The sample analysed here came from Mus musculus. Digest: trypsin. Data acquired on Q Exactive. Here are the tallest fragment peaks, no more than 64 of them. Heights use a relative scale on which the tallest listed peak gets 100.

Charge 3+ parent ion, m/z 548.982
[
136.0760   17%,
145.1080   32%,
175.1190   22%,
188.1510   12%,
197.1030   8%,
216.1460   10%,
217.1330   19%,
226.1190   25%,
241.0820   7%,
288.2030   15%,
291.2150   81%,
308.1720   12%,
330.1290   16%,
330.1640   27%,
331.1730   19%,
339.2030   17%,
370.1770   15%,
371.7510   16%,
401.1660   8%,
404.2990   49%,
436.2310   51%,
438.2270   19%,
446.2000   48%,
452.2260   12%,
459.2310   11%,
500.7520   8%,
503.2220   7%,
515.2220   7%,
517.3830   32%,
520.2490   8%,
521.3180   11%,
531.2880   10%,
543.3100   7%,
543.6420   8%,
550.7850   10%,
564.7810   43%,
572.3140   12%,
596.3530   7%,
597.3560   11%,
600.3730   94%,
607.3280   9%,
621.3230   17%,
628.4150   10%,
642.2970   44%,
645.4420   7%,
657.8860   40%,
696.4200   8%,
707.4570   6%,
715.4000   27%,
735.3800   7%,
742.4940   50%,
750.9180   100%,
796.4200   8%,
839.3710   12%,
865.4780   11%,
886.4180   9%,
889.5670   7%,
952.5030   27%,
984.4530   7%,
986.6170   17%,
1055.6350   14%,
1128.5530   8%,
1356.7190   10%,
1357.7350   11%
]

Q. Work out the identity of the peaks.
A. intact tag at 145.1080, a1+ at 188.1510, b1+ at 216.1460, int(PQ) at 226.1190, y1+ at 291.2150, b5++ at 330.1640, b2+ at 331.1730, int(PQI) at 339.2030, b6-NH3++ at 370.1770, y5++ at 371.7510, y2+ at 404.2990, b3+ at 446.2000, b7++ at 452.2260, b8++ at 500.7520, b4+ at 503.2220, y3+ at 517.3830, precursor-NH3+++ at 543.3100, precursor-NH3+++ isotope at 543.6420, b9++ at 564.7810, y9++ at 600.3730, b10++ at 621.3230, y4-NH3+ at 628.4150, b5-NH3+ at 642.2970, y4+ at 645.4420, y10++ at 657.8860, y11++ at 715.4000, y5+ at 742.4940, b7-NH3+ at 886.4180, y6+ at 889.5670, y7+ at 986.6170, b9+ at 1128.5530

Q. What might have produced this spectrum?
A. (+144.10)-ADDGRPFPQIIK(+144.10)
Estimated confidence: 99%

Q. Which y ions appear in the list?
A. y1, y2, y3, y4, y5, y6, y7, y9, y10 and y11.

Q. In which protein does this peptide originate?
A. Fructose-bisphosphate aldolase (Aldoart2, A6ZI47), residues 88 to 99.